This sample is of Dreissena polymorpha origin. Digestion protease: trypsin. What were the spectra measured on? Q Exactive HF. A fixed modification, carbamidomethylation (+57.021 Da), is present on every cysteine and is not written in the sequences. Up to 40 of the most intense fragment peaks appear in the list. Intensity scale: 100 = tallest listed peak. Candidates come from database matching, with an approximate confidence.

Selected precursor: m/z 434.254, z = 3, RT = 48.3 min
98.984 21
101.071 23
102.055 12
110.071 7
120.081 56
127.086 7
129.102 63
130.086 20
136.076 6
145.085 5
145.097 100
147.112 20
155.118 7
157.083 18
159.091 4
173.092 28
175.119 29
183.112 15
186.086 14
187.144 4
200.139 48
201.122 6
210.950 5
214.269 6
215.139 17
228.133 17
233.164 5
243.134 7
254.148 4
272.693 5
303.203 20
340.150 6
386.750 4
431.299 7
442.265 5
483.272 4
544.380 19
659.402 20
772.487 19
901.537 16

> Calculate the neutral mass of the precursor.
By the relation M = (m/z − 1.00728) × 3, M is 1299.740 Da.

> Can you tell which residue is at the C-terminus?
The residue is lysine (K).

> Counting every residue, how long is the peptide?
It has 12 residues.

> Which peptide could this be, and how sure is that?
TANLEIDLKGVK (prob. 0.99)

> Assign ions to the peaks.
imm E 102.055
y1-H2O 129.102
y1-NH3 130.086
a2 145.097
y1 147.112
b2 173.092
internal-AN 186.086
internal-NL-CO 200.139
internal-LE-CO 215.139
internal-NL 228.133
internal-LE 243.134
y5++ 272.693
y3 303.203
y7++ 386.750
y4 431.299
y8-H2O++ 442.265
y5 544.380
y6 659.402
y7 772.487
y8 901.537

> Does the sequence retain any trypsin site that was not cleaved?
Yes, 1; the enzyme did not cut after K9.

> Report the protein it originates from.
Uncharacterized protein (DPMN_138111, A0A9D4JGZ5), residues 113 to 124.

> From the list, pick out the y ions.
y1, y3, y4, y5, y6, y7 and y8.